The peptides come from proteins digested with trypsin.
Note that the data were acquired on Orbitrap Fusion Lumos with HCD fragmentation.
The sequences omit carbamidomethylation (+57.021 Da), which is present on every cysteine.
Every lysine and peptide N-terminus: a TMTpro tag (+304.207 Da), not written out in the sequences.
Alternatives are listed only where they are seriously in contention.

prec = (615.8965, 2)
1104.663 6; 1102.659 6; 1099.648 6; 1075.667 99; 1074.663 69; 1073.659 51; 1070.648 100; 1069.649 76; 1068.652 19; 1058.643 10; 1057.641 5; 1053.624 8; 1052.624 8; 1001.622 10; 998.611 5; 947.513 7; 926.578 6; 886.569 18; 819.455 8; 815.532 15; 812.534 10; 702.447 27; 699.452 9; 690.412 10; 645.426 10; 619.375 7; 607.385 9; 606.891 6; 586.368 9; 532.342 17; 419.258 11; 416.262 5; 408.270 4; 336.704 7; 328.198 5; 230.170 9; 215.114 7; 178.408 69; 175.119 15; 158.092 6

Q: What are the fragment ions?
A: 175.119 (y1 +R) | 416.262 (y4 +ALG) | 586.368 (y6 +GL) | 699.452 (y7 +L) | 812.534 (y8 +L) | 419.258 (b1 +N) | 532.342 (b2 +L) | 645.426 (b3 +L) | 702.447 (b4 +G) | 815.532 (b5 +L) | 886.569 (b6 +A) | 158.092 (y1-NH3) | 215.114 (y2-NH3) | 328.198 (y3-NH3) | 606.891 (precursor-H2O++) | 607.385 (precursor-NH3++)

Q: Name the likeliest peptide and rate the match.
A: NLLGLALGR
Match confidence: 99%

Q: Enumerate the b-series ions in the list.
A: b1, b2, b3, b4, b5 and b6.

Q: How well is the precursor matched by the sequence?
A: From the calculated m/z, 615.8963, an error of +0.3 ppm follows.